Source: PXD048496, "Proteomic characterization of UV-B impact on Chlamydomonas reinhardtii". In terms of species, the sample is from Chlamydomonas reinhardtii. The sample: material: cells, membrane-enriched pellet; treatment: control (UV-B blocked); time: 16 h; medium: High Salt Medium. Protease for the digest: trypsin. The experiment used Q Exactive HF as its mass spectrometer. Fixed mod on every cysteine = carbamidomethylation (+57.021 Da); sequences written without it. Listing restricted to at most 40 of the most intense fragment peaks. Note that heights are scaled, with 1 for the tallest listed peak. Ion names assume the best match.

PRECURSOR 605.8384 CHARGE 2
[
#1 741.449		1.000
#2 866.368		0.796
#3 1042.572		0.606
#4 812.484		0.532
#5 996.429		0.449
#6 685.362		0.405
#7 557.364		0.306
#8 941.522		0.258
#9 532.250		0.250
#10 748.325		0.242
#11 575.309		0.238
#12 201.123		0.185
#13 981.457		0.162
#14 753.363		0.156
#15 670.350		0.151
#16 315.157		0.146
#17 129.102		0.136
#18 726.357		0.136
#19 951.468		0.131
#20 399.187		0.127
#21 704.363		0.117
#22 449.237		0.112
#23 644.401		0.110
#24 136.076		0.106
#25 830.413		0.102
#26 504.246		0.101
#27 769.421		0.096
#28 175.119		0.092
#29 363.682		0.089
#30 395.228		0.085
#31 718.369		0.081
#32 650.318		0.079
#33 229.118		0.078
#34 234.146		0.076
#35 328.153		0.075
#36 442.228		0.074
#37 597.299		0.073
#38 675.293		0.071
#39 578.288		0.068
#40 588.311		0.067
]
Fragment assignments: 234.146 (y2) | 557.364 (y5) | 644.401 (y6) | 741.449 (y7) | 812.484 (y8) | 941.522 (y9) | 1042.572 (y10) | 399.187 (b4) | 129.102 (y1-H2O) | 395.228 (int PSPL)
Peptide candidates: {"APTEAPSPLISK": "almost certain, 99%"}
Elemental formula: C54H91N13O18 | Theoretical neutral mass: 1209.6605 Da | Intensity explained: 40% | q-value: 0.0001